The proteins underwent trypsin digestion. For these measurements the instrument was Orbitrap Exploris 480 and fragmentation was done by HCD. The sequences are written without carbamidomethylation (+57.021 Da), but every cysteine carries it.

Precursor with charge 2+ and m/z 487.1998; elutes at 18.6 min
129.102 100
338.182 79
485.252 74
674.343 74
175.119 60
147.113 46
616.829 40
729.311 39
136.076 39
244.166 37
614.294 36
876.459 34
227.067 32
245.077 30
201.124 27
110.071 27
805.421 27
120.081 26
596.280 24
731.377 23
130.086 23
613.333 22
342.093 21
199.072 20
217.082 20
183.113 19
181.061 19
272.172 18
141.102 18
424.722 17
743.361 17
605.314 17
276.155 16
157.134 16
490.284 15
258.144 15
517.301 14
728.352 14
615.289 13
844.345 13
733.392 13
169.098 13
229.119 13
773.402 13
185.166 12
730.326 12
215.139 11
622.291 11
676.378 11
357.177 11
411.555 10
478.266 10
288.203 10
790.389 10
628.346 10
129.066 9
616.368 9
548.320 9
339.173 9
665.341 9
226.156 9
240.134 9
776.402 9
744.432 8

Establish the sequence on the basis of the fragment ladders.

For the precursor at m/z 487.1998 in charge state 2+, the neutral mass is 972.385 Da.

Take water plus a proton (19.018) as the start and read the y series from the C-terminus:
y1 175.119: +156.101 = R
y2 338.182: +163.063 = Y
y3 485.252: +147.070 = F
y4 614.294: +129.042 = E
y6 844.345: +230.051 = perhaps D + D
Whole peptide (MH+) minus the last y ion: 129.05 = E

Result: E<230.051>EFYR, incomplete where a mass is shown.

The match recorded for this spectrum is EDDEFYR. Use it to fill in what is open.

230.051: DD, 230.054 by calculation
The whole peptide comes to 972.382 Da, against 972.385 measured.

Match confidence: almost certain, 99%
Marked peaks:
immonium F	120.081
immonium Y	136.076
y1	175.119
a2	217.082
b2-H2O	227.067
b2	245.077
y2	338.182
b3-H2O	342.093
y3	485.252
y4-H2O	596.280
y4	614.294
y6	844.345